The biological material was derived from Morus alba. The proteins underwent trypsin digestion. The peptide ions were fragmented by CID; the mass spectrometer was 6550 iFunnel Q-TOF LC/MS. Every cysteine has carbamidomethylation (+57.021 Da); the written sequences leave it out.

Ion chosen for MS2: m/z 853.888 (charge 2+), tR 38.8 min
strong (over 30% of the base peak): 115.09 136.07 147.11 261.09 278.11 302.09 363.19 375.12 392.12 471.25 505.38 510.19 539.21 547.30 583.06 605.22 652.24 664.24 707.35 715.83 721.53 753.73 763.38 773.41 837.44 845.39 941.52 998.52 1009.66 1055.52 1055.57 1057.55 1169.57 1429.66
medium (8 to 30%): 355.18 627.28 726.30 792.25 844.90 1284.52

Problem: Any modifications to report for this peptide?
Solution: No, none to report.

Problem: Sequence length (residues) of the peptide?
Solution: The peptide has 16 residues.

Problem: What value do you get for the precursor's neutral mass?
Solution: That works out to 1705.761 Da: (m/z − 1.00728) × 2.

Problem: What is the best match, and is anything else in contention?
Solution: YNMENGGPAPEAITDK (0.99)

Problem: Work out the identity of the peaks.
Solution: 363.19 = y3+ +TDK, 547.30 = y5+ +AI, 773.41 = y7+ +PE, 471.25 = y9++ +PA, 998.52 = y10+ +G, 1055.52 = y11+ +G, 1169.57 = y12+ +N, 1429.66 = y14+ +ME, 278.11 = b2+ +YN, 652.24 = b5+ +MEN, 261.09 = b2-NH3+, 845.39 = p-NH3++, 136.07 = imm. Y

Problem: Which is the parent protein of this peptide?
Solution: phosphoglucomutase (alpha-D-glucose-1,6-bisphosphate-dependent) (L484_011993, W9RGV2, Morus notabilis), residues 138 to 153.

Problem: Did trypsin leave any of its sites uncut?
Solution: Zero.